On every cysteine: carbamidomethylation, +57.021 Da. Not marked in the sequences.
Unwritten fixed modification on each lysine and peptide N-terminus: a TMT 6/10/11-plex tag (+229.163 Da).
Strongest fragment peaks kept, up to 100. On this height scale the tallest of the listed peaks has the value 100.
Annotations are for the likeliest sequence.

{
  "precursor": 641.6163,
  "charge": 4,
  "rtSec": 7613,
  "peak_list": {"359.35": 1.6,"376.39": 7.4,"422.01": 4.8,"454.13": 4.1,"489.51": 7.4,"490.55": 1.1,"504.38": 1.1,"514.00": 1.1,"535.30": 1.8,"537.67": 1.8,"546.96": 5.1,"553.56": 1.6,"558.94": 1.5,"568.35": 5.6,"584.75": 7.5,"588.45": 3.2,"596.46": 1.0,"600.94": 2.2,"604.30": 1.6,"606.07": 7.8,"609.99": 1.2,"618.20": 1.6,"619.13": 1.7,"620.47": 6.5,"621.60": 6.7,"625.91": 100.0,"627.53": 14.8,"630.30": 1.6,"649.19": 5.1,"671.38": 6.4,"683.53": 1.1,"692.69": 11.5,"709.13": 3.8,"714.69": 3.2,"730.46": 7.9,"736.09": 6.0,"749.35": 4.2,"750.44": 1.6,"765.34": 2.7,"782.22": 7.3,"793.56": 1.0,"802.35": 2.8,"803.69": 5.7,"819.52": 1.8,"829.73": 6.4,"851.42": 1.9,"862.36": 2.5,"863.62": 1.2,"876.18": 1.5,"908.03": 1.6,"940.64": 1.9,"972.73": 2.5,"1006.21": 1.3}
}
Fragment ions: 376.39: y1 +K | 489.51: y2 +L | 620.47: y3 +M | 765.34: y9(2+) | 829.73: y10(2+) +E | 972.73: b12(2+) | 692.69: b13(3+) +M | 490.55: y2+i
Candidate: EM[+15.9949]REDEKPLVLEMLK
P(correct): 99%
Mods: oxidation on M2 | Elemental formula: C104[13C]12H198N23[15N]3O33S2 | Matched intensity: 15% | Backbone bonds with an ion: 5 of 14 | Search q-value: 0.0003 | Protein match: Probable N-acetyltransferase 14 (NAT14, Q8WUY8) | Location: 10-24 | Organism: Homo sapiens | Measured neutral mass: 2562.436 Da | Stretches of unproven order: E1-D5, K7-E12

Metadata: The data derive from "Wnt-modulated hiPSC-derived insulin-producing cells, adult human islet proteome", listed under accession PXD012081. Material from Homo sapiens was analysed. Recorded for this sample: run type: fraction series; material: hiPSC-derived pancreatic endocrine cells and adult pancreatic islets (mixed in TMT pool); extract: basic pH reversed-phase peptide fraction. Proteolysis was carried out with trypsin. Spectra were recorded on Orbitrap Fusion using CID fragmentation. The fragment scans are low resolution (about ±0.5 m/z).